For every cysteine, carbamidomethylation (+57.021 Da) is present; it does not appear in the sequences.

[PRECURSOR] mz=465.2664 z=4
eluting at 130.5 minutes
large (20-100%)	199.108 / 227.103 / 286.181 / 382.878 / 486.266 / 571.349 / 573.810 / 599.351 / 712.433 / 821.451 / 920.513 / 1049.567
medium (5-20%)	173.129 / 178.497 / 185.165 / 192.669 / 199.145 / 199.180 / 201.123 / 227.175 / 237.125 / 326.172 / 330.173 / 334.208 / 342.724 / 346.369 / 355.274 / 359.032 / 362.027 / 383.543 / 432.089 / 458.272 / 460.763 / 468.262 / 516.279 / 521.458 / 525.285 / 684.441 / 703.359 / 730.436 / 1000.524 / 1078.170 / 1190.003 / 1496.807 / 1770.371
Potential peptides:
  SLREILPEVFERLEK	0.99
Chemical formula: C84H140N22O25
Calculated mass: 1857.0360 Da
Precursor mass error: +0.3 ppm
Explained intensity: 66%
Cleavages seen: 7 of 14
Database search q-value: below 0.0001
Observed mass: 1857.036 Da
Stretches of unproven order: S1-L2, R3-E4, F10-K15
Peak annotations:
* 821.451 = y6
* 920.513 = y7
* 460.763 = y7^2
* 1049.567 = y8
* 525.285 = y8^2
* 573.810 = y9^2
* 382.878 = y9^3
* 458.272 = y11^3
* 201.123 = b2
* 486.266 = b4
* 599.351 = b5
* 712.433 = b6
* 516.279 = y8-18^2
* 468.262 = b4-18
* 173.129 = a2
* 684.441 = a6
* 199.108 = int(PE-28)
* 199.180 = int(IL-28)
* 227.103 = int(PE)
* 227.175 = int(IL)
* 326.172 = int(PEV)

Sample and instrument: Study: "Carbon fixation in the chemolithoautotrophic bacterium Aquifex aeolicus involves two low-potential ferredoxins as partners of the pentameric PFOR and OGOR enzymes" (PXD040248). The sample under study is from Aquifex aeolicus. Recorded for this sample: strain: VF5; material: cells; medium: SME mineral medium with H2/CO2 and thiosulfate; time: late exponential phase; extract: soluble fraction. Peptides were produced with trypsin as the protease. Recorded with HCD fragmentation (instrument: Q Exactive).